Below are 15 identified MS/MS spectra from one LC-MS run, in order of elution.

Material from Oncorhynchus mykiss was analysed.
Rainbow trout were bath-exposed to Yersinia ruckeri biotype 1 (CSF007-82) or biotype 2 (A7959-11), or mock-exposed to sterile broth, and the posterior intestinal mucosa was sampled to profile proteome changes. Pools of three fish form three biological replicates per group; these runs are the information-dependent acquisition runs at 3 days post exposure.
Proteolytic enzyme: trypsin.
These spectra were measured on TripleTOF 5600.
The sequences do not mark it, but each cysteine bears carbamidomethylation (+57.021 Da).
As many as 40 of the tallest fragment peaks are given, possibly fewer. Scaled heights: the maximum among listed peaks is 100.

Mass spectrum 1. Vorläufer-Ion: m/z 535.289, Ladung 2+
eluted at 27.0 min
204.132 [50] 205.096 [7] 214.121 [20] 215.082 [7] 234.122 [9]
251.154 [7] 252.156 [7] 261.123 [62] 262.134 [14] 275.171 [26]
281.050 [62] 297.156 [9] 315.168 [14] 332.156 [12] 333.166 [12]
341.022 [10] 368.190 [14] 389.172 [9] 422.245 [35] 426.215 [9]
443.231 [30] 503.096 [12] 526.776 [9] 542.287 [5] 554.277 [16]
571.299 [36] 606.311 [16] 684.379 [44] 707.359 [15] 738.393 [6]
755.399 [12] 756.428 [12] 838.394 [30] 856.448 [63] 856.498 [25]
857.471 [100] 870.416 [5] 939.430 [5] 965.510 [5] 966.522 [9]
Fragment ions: 443.231 is y5; 571.299 is y6 +Q; 856.448 is y9 +TAI; 214.121 is b2 +NV; 315.168 is b3 +T; 684.379 is b7; 426.215 is y5-17; 554.277 is y6-17; 738.393 is y8-17; 297.156 is b3-18; 368.190 is b4-18; 526.776 is precursor-17^2
Possible identities: {"NVTAIQGPGGR": "99%"}

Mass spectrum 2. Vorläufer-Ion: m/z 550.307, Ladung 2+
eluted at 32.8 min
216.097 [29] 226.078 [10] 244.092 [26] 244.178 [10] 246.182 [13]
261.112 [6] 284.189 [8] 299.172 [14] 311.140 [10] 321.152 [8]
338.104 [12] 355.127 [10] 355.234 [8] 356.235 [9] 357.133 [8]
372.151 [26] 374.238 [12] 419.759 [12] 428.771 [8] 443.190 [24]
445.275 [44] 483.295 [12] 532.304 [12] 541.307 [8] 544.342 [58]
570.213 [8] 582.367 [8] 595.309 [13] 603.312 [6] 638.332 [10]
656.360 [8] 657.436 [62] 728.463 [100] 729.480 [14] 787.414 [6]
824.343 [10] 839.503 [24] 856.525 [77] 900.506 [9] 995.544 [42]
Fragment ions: 246.182 is y2 +VK; 374.238 is y3 +Q; 445.275 is y4 +A; 544.342 is y5 +V; 657.436 is y6 +I; 728.463 is y7 +A; 856.525 is y8 +Q; 428.771 is y8^2; 244.092 is b2 +NE; 372.151 is b3 +Q; 443.190 is b4 +A; 839.503 is y8-17; 226.078 is b2-18; 355.127 is b3-17; 216.097 is a2; 541.307 is precursor-18^2; 299.172 is internal VAQ; 355.234 is internal AIVA
Possible identities: {"NEQAIVAQVK": "99%"}

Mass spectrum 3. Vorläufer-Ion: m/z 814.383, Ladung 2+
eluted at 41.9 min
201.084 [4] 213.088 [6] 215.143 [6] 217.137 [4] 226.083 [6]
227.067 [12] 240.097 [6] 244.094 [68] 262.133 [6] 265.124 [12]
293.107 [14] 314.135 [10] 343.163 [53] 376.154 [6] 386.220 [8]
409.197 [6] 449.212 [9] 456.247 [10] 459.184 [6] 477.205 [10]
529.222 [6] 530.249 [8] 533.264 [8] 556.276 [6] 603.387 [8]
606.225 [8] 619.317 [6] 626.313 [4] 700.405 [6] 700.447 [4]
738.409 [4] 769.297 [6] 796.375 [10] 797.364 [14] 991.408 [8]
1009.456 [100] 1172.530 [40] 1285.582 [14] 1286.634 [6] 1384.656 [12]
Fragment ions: 533.264 is y4; 797.364 is y6 +TY; 1009.456 is y8 +PD; 1172.530 is y9 +Y; 1285.582 is y10 +I; 1384.656 is y11 +V; 244.094 is b2 +DQ; 343.163 is b3 +V; 456.247 is b4 +I; 619.317 is b5 +Y; 226.083 is b2-18; 227.067 is b2-17; 213.088 is internal PD; 314.135 is internal PDT; 376.154 is internal YPD
Possible identities: {"DQVIYPDTYEEQK": "99%"}

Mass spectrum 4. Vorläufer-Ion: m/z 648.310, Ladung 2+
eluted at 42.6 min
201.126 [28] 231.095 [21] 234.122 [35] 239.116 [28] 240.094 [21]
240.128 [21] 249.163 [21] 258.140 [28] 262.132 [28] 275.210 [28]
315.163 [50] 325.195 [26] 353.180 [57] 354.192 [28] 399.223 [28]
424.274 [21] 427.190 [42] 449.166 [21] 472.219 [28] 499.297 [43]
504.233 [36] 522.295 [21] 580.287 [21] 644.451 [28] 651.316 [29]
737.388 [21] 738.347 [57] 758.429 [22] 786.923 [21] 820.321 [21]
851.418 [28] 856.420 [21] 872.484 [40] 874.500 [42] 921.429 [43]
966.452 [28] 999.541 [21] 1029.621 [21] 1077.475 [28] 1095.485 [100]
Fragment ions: 504.233 is y5; 651.316 is y6 +F; 738.347 is y7 +S; 851.418 is y8 +L; 966.452 is y9 +D; 1095.485 is y10 +E; 201.126 is b2 +TV; 1077.475 is y10-18; 427.190 is b4-18
Possible identities: {"TVEDLSFNAGDK": "99%"}

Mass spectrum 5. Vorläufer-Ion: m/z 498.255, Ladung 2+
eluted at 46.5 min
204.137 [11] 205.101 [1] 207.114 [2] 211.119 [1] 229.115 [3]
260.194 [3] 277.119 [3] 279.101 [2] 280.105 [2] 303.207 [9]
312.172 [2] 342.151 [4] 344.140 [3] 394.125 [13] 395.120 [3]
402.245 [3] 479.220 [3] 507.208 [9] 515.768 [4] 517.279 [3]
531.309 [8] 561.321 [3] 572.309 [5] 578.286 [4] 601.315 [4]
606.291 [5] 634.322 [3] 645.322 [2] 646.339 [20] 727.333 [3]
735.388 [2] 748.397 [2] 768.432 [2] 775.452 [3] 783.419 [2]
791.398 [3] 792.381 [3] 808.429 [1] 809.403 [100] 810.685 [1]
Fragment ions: 204.137 is y2 +GK; 303.207 is y3 +V; 531.309 is y5 +DL; 646.339 is y6 +D; 809.403 is y7 +Y; 792.381 is b7; 791.398 is y7-18; 394.125 is internal YDD; 507.208 is internal YDDL
Possible identities: {"SVYDDLVGK": "99%"}

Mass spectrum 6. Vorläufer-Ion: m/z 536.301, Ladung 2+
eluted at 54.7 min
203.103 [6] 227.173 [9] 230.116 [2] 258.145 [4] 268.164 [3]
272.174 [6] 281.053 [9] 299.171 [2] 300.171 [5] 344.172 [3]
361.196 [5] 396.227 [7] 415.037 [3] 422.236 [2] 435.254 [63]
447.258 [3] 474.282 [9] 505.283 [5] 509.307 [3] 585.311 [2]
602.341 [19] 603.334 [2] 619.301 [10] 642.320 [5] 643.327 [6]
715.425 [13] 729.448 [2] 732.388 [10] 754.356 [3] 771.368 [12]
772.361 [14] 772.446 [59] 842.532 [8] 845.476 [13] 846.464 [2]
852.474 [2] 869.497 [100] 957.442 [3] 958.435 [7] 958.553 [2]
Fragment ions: 361.196 is y2 +WR; 474.282 is y3 +I; 602.341 is y4 +Q; 715.425 is y5 +L; 772.446 is y6 +G; 869.497 is y7 +P; 435.254 is y7^2; 203.103 is b2 +TT; 344.172 is y2-17; 585.311 is y4-17; 852.474 is y7-17; 268.164 is internal PGL; 272.174 is internal IW-28; 299.171 is internal GLQ; 300.171 is internal IW; 396.227 is internal PGLQ; 509.307 is internal PGLQI
Possible identities: {"TTPGLQIWR": "99%"}

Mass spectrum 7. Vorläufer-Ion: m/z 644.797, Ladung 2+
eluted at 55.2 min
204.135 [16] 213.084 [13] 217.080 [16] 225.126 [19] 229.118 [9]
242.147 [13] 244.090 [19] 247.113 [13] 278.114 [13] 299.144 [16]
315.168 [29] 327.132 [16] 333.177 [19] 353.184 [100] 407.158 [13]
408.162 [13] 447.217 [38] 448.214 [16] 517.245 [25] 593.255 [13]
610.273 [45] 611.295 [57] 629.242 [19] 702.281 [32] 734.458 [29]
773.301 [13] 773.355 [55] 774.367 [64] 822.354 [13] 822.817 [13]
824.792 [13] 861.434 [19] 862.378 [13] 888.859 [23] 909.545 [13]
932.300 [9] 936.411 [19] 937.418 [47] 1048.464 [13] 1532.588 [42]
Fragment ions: 204.135 is y2 +GK; 333.177 is y3 +E; 447.217 is y4 +N; 610.273 is y5 +Y; 773.355 is y6 +Y; 936.411 is y7 +Y; 225.126 is b2 +[Gln->pyro-Glu]-QL; 353.184 is b3 +Q; 315.168 is y3-18; 593.255 is y5-17; 407.158 is internal YNE
Possible identities: {"[Gln->pyro-Glu]-QLQYYYNEGK": "99%"}

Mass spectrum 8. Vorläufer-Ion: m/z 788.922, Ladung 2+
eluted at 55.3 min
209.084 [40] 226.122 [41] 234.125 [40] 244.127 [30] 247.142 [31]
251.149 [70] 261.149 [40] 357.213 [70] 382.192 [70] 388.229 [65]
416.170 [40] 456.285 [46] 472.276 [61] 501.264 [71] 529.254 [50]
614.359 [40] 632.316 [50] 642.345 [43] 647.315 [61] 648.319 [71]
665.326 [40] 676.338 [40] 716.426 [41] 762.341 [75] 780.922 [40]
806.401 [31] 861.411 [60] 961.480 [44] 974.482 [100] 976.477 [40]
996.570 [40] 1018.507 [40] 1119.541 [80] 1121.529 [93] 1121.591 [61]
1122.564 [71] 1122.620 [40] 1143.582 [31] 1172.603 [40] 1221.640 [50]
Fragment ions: 388.229 is y4; 647.315 is y7 +GSD; 762.341 is y8 +D; 861.411 is y9 +V; 974.482 is y10 +L; 244.127 is b2 +KD; 357.213 is b3 +I; 456.285 is b4 +V; 716.426 is b6 +FL; 226.122 is b2-18; 1172.603 is b11-17
Possible identities: {"KDIVFLVDGSDGVGR": "99%"}

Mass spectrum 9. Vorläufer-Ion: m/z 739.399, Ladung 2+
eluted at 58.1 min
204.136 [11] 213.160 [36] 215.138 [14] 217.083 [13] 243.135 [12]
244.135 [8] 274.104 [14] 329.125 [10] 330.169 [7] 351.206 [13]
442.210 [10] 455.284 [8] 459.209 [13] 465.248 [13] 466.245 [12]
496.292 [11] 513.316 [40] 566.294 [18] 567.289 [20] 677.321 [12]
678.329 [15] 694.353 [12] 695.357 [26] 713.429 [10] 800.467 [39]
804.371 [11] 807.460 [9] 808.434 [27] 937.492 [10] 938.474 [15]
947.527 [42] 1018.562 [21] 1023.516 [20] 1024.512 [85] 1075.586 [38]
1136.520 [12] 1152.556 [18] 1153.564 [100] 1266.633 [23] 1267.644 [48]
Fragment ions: 204.136 is y2 +GK; 351.206 is y3 +F; 465.248 is y4 +N; 566.294 is y5 +T; 694.353 is y6 +Q; 1023.516 is y9 +SEI; 1152.556 is y10 +E; 213.160 is b2 +VL; 455.284 is b4 +IE; 677.321 is y6-17
Possible identities: {"VLIESEIQTNFGK": "99%"}

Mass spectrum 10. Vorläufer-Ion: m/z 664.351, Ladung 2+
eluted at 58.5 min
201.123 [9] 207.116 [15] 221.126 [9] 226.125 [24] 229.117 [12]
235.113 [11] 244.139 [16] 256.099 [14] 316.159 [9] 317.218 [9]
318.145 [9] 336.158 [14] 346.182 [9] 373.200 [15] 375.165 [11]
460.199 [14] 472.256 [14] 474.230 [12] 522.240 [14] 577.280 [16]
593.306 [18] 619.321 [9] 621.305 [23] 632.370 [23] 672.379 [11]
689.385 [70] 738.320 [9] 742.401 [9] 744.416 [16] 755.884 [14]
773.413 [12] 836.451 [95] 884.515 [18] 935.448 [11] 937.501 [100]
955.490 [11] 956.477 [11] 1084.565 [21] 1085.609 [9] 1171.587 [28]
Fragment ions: 317.218 is y3 +VAK; 632.370 is y6 +SEV; 689.385 is y7 +G; 836.451 is y8 +F; 937.501 is y9 +T; 1084.565 is y10 +F; 1171.587 is y11 +S; 201.123 is y2-17; 474.230 is b5-18; 621.305 is b6-18; 229.117 is internal EV; 318.145 is internal SFT-18; 336.158 is internal SFT
Possible identities: {"GVSFTFGSEVVAK": "99%"}

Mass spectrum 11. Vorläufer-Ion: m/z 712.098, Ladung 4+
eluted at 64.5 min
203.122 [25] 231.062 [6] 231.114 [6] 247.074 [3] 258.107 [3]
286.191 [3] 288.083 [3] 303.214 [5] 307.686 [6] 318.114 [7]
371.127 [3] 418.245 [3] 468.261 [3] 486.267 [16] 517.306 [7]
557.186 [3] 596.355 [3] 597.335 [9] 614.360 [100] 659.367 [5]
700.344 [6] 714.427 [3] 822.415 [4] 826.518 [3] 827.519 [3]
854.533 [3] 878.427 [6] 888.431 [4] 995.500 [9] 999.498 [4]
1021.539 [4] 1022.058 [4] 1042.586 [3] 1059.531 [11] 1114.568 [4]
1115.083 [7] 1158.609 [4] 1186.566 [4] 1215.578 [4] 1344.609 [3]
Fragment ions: 303.214 is y2 +RK; 418.245 is y3 +D; 517.306 is y4 +V; 614.360 is y5 +P; 307.686 is y5^2; 826.518 is y7 +LV; 1042.586 is y9 +SE; 231.114 is b2 +MV; 286.191 is y2-17; 596.355 is y5-18; 597.335 is y5-17; 203.122 is a2; 231.062 is internal DD; 258.107 is internal GEA; 288.083 is internal DDG
Possible identities: {"MVDDGTGEAEVWRLEDSELVPVDRK": "90%"}

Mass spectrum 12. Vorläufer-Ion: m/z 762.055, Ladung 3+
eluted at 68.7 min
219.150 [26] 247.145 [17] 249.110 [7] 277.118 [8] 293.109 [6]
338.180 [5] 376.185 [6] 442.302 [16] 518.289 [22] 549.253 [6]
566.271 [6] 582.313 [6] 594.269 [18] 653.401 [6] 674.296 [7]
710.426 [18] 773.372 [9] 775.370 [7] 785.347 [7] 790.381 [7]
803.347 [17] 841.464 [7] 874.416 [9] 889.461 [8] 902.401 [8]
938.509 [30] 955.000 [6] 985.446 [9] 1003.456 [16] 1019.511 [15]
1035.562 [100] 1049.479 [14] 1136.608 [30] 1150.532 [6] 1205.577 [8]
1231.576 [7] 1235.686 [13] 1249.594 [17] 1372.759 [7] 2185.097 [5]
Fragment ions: 442.302 is y4; 653.401 is y6 +PN; 710.426 is y7 +G; 841.464 is y8 +M; 938.509 is y9 +P; 1035.562 is y10 +P; 518.289 is y10^2; 1136.608 is y11 +T; 1235.686 is y12 +V; 1372.759 is y13 +H; 955.000 is y17^2; 1019.511 is y18^2 +E; 2185.097 is y19 +F; 247.145 is b2 +VF; 376.185 is b3 +E; 1049.479 is b8; 1249.594 is b10 +VT; 1231.576 is b10-18; 219.150 is a2; 277.118 is internal FE; 594.269 is internal PPMGPN
Possible identities: {"VFEYEMLHVTPPMGPNPVVK": "99%"}

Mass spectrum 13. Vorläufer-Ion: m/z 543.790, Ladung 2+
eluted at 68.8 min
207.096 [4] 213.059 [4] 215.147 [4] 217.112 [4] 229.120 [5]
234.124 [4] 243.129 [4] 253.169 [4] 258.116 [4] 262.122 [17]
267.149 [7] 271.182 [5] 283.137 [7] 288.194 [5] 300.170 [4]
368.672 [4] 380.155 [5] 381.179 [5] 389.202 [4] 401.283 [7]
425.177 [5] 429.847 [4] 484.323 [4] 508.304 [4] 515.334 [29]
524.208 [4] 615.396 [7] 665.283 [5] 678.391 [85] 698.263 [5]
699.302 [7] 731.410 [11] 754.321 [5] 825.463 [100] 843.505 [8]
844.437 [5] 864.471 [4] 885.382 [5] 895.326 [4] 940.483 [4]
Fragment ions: 401.283 is y3 +IIR; 515.334 is y4 +N; 678.391 is y5 +Y; 825.463 is y6 +F; 262.122 is b3 +GGF; 234.124 is a3
Possible identities: {"GGFFYNIIR": "98%"}

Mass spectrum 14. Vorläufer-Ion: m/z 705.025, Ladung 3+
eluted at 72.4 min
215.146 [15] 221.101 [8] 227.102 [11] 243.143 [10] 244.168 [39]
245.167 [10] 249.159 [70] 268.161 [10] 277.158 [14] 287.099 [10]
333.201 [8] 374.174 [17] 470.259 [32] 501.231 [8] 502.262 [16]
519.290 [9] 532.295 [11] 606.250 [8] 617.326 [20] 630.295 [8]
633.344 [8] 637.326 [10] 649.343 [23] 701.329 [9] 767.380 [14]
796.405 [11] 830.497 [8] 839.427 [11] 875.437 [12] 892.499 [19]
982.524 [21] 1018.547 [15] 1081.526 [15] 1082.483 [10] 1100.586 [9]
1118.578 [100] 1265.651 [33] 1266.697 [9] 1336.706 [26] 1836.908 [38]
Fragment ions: 244.168 is y2 +PK; 470.259 is y4 +PE; 617.326 is y5 +F; 892.499 is y7 +FK; 1118.578 is y9 +PE; 1265.651 is y10 +F; 633.344 is y10^2; 1336.706 is y11 +A; 1836.908 is y17; 277.158 is b2 +LY; 502.262 is y8-18^2; 1100.586 is y9-18; 249.159 is a2; 227.102 is internal PE; 287.099 is internal GGGD; 374.174 is internal FPE
Possible identities: {"LYGGGDLTAFPEFKFPEPK": "90%"}

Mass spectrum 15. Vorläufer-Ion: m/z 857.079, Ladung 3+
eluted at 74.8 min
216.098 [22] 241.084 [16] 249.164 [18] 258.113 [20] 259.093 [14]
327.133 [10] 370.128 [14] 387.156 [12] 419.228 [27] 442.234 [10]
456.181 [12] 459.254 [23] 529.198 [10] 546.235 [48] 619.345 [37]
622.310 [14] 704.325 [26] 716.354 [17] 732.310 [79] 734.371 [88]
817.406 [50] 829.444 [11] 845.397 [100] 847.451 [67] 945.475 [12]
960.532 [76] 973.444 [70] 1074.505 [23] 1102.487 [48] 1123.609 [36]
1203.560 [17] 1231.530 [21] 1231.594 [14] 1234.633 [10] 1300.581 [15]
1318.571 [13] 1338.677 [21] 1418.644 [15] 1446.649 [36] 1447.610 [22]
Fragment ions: 419.228 is y4; 619.345 is y6 +SL; 734.371 is y7 +D; 847.451 is y8 +I; 960.532 is y9 +L; 1123.609 is y10 +Y; 1338.677 is y12 +SQ; 546.235 is b4; 732.310 is b5 +W; 845.397 is b6 +I; 973.444 is b7 +Q; 1102.487 is b8 +E; 1231.530 is b9 +E; 1318.571 is b10 +S; 1446.649 is b11 +Q; 716.354 is y7-18; 829.444 is y8-18; 1234.633 is y11-17; 529.198 is b4-17; 1300.581 is b10-18; 1203.560 is b20-17^2; 817.406 is a6; 1074.505 is a8; 1418.644 is a11; 216.098 is internal SQ; 241.084 is internal EE-18; 259.093 is internal EE
Possible identities: {"RMEEWIQEESQYLIDSLNGTK": "99%"}